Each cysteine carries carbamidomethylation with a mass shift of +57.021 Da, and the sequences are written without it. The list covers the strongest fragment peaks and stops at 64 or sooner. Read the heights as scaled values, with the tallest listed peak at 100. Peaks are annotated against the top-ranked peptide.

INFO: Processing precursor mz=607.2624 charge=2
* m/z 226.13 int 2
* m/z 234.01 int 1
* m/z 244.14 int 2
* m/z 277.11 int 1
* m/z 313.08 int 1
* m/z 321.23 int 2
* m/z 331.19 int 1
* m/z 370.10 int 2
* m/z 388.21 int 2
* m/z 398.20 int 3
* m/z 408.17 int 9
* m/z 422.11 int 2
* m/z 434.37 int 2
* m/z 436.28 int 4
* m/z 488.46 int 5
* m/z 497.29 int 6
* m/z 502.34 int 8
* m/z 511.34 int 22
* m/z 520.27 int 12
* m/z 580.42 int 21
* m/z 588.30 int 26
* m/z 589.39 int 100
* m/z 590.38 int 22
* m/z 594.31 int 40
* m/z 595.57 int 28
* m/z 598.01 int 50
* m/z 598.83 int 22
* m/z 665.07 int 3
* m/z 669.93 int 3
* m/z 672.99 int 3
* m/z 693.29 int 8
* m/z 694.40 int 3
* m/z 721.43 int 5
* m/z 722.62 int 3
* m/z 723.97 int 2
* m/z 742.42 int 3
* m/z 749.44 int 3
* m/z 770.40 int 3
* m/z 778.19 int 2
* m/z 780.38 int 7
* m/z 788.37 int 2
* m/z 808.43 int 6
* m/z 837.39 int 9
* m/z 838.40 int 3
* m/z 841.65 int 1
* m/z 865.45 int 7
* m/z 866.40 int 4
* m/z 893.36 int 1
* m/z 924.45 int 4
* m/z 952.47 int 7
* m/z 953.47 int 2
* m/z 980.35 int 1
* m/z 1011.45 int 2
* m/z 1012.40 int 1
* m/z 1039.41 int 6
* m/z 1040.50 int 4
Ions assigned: 408.17 y4+, 594.31 y6+ +GE, 693.29 y7+ +V, 808.43 y8+ +S[+27.9949], 865.45 y9+ +G, 952.47 y10+ +S, 893.36 b10+, 511.34 y11-H2O++, 244.14 b3-H2O+, 331.19 b4-H2O+, 388.21 b5-H2O+, 788.37 b9-H2O+, 520.27 y5-NH3+ or y11++, 598.01 prec-H2O++, 694.40 y7+ isotope, 866.40 y9+ isotope, 953.47 y10+ isotope
Proposed peptide: SSSSGS[+27.9949]VGESSSK - 0.75; or SSSS[+27.9949]GSVGESSSK - 0.10
Source protein: Keratin, type I cytoskeletal 10 (KRT10, P13645)
Observed mass: 1212.510 Da

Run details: Sample species: Arabidopsis thaliana. Cleaved with trypsin. Note that the instrument was LTQ Orbitrap Velos. Expect fragment mass errors of up to 0.5 m/z.